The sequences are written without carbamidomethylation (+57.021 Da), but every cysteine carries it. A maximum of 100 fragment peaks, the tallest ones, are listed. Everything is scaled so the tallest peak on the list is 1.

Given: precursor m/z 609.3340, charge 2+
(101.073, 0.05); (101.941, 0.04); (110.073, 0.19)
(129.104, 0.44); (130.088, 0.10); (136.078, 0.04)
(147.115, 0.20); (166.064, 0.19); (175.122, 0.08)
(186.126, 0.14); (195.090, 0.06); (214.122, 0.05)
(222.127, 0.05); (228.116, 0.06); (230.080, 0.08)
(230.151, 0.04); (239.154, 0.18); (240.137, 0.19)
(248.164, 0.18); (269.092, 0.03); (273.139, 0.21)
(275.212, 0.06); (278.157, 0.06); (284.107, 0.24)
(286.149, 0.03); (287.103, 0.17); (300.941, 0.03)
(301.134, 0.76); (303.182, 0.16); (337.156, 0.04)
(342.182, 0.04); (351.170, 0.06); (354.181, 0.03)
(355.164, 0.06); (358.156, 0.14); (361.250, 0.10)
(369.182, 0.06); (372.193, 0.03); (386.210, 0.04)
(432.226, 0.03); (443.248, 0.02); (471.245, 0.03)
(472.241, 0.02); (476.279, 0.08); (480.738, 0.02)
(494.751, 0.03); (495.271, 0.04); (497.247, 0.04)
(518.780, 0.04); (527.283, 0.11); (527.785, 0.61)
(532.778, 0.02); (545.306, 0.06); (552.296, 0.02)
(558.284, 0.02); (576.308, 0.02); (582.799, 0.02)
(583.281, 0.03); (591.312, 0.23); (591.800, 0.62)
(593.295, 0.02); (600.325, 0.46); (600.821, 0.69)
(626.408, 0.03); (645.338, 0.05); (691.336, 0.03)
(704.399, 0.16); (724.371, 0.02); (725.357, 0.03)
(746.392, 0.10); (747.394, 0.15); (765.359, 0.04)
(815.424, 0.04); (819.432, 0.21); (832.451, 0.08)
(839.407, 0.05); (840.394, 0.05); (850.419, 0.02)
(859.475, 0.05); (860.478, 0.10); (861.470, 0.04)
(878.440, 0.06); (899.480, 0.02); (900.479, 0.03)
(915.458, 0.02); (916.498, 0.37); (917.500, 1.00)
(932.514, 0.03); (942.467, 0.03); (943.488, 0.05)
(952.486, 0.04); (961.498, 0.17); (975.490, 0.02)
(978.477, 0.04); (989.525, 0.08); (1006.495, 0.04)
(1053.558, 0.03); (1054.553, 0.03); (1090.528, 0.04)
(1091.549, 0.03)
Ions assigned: y1 147.115, y2 248.164, y3 361.250, y4 476.279, y5 591.312, y6 704.399, y7 832.451, y8 961.498, y9++ 545.306, b3 386.210, y1-H2O 129.104, y1-NH3 130.088, y2-H2O 230.151, y7-NH3 815.424, y8-H2O 943.488, b2-H2O 239.154, b2-NH3 240.137, b3-NH3 369.182, b4-NH3 497.247, b6-H2O 724.371, b6-NH3 725.357, b7-H2O 839.407, b7-NH3 840.394, b8-H2O 952.486, a1 101.073, p-H2O++ 600.325, p-NH3++ 600.821
Putative peptide: QKEQIDDITK - 0.99
PTMs: none; Precursor mass error: +19.3 ppm; Explained intensity: 34%; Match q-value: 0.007; Organism: Carnobacterium divergens; Neutral mass: 1216.653 Da; Order not fixed by the main ion series: none
Looks chimeric with: YHGLTNVEQR (2+), giving y1 175.122, b2 301.134, y2 303.182, b3 358.156, y3 432.226, b4 471.245, y5 645.338, y6 746.392, y7 859.475, y8 916.498, y9 1053.558

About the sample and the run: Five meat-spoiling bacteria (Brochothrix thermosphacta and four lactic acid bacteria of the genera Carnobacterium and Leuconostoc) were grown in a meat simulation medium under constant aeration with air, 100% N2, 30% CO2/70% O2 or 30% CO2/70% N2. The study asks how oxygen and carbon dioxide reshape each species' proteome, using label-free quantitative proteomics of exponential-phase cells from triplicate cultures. The sample: material: bacterial cells; medium: meat simulation medium; time: exponential growth phase. Protease used: trypsin. Measured on Q Exactive HF-X (HCD).